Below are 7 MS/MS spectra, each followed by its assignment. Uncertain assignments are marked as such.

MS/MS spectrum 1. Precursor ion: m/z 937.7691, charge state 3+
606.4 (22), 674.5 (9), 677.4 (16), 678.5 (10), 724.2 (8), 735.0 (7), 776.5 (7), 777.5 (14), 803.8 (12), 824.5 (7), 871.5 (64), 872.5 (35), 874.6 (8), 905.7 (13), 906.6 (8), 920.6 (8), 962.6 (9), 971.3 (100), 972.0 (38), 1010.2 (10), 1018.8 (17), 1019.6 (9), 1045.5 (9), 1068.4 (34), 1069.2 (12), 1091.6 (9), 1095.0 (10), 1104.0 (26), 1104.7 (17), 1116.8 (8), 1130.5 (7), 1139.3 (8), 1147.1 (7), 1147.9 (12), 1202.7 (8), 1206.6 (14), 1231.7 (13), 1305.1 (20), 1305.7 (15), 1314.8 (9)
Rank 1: FRGDTFFPPYTFEDWEVASSVEGK (0.90)
PTMs: none
Intensity explained: 57%
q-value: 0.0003
Measured neutral mass: 2810.285 Da
Order taken from the database: F1-F7, P8-E13, W15-E16, S20-E22, G23-K24
What each peak is: 971.3 is y17++, 871.5 is b7, 872.5 is b7 isotope, 1068.4 is b17++, 1104.0 is b18++, 606.4 is y6, 1305.1 is b22++, 1018.8 is b16++, 677.4 is y7, 1206.6 is y11, 803.8 is b13++, 1091.6 is y10, 776.5 is y8, 1147.1 is b19++

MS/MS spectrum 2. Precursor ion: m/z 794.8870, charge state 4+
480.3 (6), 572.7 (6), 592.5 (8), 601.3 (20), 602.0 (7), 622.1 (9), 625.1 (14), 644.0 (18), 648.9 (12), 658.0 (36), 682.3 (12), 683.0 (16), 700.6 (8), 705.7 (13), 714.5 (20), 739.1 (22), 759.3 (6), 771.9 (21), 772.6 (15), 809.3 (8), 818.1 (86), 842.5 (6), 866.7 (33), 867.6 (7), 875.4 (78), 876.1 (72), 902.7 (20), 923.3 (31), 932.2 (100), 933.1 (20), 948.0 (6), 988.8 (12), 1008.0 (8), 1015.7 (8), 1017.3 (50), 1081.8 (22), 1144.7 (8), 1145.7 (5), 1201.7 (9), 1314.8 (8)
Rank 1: STEDREALLEGLLDGTIDC(+57.02)IATDHAPHAR (0.90)
PTMs: carbamidomethylation on C19
Intensity explained: 64%
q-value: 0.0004
Measured neutral mass: 3175.519 Da
Order taken from the database: S1-L8, G15-T16, C19-A25, P26-R29
What each peak is: 932.2 is y17++, 818.1 is y15++, 875.4 is y16++, 1017.3 is y19++, 658.0 is b12++, 1081.8 is y20++, 739.1 is y13++, 771.9 is b14++, 714.5 is b13++, 601.3 is b11++, 625.1 is y11++, 682.3 is y12++, 988.8 is y18++, 1201.7 is b11, 1015.7 is b9, 1314.8 is b12, 1008.0 is y19-H2O++, 1144.7 is b10, 480.3 is y4, 572.7 is b10++, 759.3 is y21+++, 1145.7 is b10 isotope

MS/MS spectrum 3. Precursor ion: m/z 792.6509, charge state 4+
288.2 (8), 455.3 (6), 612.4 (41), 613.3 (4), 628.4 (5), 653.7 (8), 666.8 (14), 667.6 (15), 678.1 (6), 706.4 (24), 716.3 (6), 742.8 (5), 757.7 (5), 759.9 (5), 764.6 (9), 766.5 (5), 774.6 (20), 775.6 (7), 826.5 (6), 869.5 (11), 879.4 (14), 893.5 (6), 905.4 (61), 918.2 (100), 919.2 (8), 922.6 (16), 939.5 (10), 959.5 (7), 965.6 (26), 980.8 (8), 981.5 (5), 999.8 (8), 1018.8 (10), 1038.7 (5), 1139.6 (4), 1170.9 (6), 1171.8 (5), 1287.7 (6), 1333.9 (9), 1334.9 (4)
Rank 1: INNIPYKVDIYPYYGSDASAALHAGADIR (0.90)
PTMs: none
Intensity explained: 67%
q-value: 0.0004
Measured neutral mass: 3166.574 Da
Order taken from the database: I1-I4, P5-I10, S16-A26, I28-R29
What each peak is: 918.2 is y18++, 905.4 is y25+++, 612.4 is y18+++, 706.4 is y15++, 922.6 is b26+++, 667.6 is b11++, 879.4 is b14++, 666.8 is y19+++, 869.5 is y17++, 1333.9 is b11, 288.2 is y2, 1170.9 is b10, 826.5 is b7-NH3, 716.3 is b12++, 678.1 is y14++, 455.3 is b4, 1171.8 is b10 isotope, 1334.9 is b11 isotope

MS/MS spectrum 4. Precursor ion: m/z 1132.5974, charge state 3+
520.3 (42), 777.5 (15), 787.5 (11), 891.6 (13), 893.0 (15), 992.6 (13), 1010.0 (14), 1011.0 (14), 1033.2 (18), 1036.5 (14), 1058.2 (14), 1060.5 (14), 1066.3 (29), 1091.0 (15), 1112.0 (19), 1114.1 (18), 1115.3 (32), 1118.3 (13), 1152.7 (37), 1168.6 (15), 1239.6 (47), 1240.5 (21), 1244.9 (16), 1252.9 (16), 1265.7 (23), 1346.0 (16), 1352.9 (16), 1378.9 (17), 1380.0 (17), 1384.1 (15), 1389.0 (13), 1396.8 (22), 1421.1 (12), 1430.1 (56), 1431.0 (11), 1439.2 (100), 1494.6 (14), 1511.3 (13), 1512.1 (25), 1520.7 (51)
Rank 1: DYDKLINGALNILSSEGTLLLC(+57.02)TNASVYPLK (0.90)
PTMs: carbamidomethylation on C22
Intensity explained: 50%
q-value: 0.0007
Measured neutral mass: 3394.770 Da
Order taken from the database: D1-G8, A9-L19, S26-V27, P29-K31
What each peak is: 1439.2 is b27++, 1520.7 is b28++, 1239.6 is y23++, 520.3 is y4, 1152.7 is y10, 1066.3 is b20++, 1265.7 is y11, 1378.9 is y12, 1380.0 is y12 isotope, 1346.0 is b25++, 777.5 is y7, 1010.0 is b19++, 992.6 is y9, 891.6 is y8, 1511.3 is b28-H2O++

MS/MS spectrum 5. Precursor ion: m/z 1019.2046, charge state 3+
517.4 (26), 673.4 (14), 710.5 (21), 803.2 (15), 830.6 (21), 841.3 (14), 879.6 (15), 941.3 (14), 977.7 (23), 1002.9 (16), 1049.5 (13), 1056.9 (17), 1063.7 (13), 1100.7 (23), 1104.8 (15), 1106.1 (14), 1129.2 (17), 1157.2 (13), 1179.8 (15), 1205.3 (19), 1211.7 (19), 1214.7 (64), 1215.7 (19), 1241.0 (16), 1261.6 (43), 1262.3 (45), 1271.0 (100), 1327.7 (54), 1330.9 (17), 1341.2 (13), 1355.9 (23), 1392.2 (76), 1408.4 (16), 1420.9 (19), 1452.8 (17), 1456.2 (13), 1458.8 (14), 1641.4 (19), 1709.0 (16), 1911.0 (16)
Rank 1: LLVNSSDTMPVLGDFISYLTNAETKAKK (0.45) or anything else (0.55)
Measured neutral mass: 3054.592 Da
What each peak is: 1271.0 is b12, 1327.7 is b13, 1355.9 is b25++, 830.6 is b8, 1104.8 is y20-H2O++, 941.3 is y17-H2O++

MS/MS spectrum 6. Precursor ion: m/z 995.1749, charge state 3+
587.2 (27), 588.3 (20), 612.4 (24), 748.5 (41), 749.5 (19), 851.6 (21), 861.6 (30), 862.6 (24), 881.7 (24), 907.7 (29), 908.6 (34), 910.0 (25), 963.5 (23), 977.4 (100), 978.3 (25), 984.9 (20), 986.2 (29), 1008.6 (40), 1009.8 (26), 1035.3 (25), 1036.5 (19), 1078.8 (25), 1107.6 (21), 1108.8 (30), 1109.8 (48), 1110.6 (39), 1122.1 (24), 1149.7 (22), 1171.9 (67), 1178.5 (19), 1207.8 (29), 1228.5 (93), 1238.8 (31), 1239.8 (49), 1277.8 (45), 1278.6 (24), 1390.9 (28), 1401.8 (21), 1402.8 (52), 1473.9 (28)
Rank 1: NADEVIVSSTSAEVTPVIKLDGEPVNDGK (0.90)
PTMs: none
Intensity explained: 33%
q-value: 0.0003
Measured neutral mass: 2982.503 Da
Order taken from the database: N1-E4, S11-V14, T15-E23, P24-K29
What each peak is: 1228.5 is y24++, 1171.9 is y23++, 1402.8 is b14, 1277.8 is y25++, 748.5 is y22+++, 1390.9 is b27++ or y27-H2O++, 1078.8 is y21++, 1035.3 is y20++, 1122.1 is y22++, 984.9 is y19++, 1178.5 is b23++

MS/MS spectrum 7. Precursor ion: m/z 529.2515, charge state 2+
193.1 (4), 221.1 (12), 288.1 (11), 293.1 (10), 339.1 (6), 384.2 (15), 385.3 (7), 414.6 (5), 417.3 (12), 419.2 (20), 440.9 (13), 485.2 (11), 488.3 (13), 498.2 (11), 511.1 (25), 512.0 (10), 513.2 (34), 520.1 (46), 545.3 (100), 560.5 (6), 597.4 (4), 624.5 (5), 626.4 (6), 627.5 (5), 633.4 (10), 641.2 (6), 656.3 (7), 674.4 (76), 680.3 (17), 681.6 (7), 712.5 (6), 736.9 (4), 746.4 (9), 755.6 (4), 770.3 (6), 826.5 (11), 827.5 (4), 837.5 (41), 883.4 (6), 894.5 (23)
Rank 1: YGYEGAELR (0.99)
PTMs: none
Intensity explained: 69%
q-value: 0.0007
Measured neutral mass: 1056.488 Da
Order taken from the database: none
What each peak is: 545.3 is y5, 674.4 is y6, 520.1 is precursor-H2O++, 837.5 is y7, 513.2 is b4, 894.5 is y8, 419.2 is y7++, 384.2 is b3, 488.3 is y4, 417.3 is y3, 221.1 is b2, 288.1 is y2, 656.3 is y6-H2O, 883.4 is b8, 641.2 is b6, 770.3 is b7, 193.1 is a2

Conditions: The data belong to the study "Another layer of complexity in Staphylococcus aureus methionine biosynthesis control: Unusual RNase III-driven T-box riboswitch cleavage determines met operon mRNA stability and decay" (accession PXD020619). Sample source (organism): Staphylococcus aureus subsp. aureus str. Newman. Digestion enzyme: trypsin. Fragment masses are of low resolution, good to about 0.5 m/z.